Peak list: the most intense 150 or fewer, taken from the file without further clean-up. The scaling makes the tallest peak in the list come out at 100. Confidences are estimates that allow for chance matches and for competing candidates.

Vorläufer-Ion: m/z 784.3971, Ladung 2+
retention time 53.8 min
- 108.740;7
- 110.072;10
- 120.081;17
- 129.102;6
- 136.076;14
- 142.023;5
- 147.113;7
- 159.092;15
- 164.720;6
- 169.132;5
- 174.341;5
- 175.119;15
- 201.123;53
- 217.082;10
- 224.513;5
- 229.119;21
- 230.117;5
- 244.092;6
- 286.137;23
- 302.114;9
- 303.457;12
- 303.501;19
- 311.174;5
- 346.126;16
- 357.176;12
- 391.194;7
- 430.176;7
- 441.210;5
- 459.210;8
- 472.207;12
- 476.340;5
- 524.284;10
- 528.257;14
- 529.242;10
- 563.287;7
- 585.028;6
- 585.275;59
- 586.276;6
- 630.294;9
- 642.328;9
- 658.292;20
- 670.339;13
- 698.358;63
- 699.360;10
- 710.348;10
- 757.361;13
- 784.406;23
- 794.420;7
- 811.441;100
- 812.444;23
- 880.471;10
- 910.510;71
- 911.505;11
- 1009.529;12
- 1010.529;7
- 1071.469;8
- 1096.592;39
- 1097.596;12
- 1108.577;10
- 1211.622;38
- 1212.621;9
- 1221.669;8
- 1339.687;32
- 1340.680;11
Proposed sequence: DIGADWVILGHSER
Certainty: confident, 99%
Elemental formula: C69H106N20O22
Theoretical neutral mass: 1566.7791 Da
Precursor error: +0.4 ppm
Backbone bonds with an ion: 11 of 13
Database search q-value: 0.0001
Protein: Triosephosphate isomerase (Tpi, P29613)
Position in protein: 84-97
Protein's organism: Drosophila melanogaster
Neutral mass: 1566.780 Da
Identified fragments: 110.07 (imm H), 159.09 (imm W), 175.12 (y(1)), 201.12 (a(2)), 217.08 (int(SE)), 229.12 (b(2)), 244.09 (int(GAD)), 286.14 (b(3)), 302.11 (int(DW)), 357.18 (b(4)), 391.19 (y(3)), 430.18 (int(GADW)), 472.21 (b(5)), 528.26 (y(4)), 585.28 (y(5)), 586.28 (y(5) M+1), 630.29 (a(6)), 658.29 (b(6)), 670.34 (y(12)++), 698.36 (y(6)), 699.36 (y(6) M+1), 757.36 (b(7)), 794.42 (y(7)-NH3), 811.44 (y(7)), 812.44 (y(7) M+1), 910.51 (y(8)), 1096.59 (y(9)), 1097.60 (y(9) M+1), 1211.62 (y(10)), 1212.62 (y(10) M+1), 1339.69 (y(12)), 1340.68 (y(12) M+1)

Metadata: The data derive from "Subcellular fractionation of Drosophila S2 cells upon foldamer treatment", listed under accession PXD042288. Organism of origin: Drosophila melanogaster. Cells were separated with a subcellular protein fractionation kit with an adapted MNase step, then digested by iST with SP3. Peptides were run on nanoLC C18 with a 50-min gradient and DDA on a Q Exactive HF or Orbitrap Exploris 480. Sample details: material: cultured cells; medium: Schneider's Drosophila medium; time: 48 h. Peptides were generated by digestion with trypsin. Instrument = Q Exactive HF; fragmentation = HCD.